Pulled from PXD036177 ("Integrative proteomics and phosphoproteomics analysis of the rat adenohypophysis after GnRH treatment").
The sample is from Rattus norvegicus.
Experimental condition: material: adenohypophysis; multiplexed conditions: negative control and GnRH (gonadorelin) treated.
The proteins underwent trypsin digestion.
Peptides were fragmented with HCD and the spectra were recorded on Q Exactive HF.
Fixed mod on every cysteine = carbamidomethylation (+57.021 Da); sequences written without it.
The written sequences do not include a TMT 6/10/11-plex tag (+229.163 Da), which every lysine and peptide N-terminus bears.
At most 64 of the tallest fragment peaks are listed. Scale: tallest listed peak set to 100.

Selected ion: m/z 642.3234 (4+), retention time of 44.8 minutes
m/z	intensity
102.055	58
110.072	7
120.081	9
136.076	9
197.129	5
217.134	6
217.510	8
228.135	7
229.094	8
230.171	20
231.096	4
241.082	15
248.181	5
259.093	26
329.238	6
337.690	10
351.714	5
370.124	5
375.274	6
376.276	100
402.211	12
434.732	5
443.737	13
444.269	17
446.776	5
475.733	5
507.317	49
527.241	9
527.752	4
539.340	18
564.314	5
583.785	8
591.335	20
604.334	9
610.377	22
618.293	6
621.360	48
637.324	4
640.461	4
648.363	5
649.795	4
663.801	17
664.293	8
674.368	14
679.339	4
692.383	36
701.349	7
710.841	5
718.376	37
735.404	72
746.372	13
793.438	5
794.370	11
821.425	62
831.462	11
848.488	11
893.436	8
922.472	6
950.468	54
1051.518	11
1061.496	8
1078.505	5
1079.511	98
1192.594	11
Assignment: GWGPHCEICPFEGTVAYK [90%]
Precursor error: +3.7 ppm | Bond coverage: 6 of 17 | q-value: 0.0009 | Order taken from the database: G1-E7, P10-V15
Peak assignments:
102.055  immonium E
110.072  immonium H
120.081  immonium F
136.076  immonium Y
230.171  cleaved tag
376.276  y1
527.241  b7^2+
539.340  y2
583.785  b8^2+
610.377  y3
663.801  b9^2+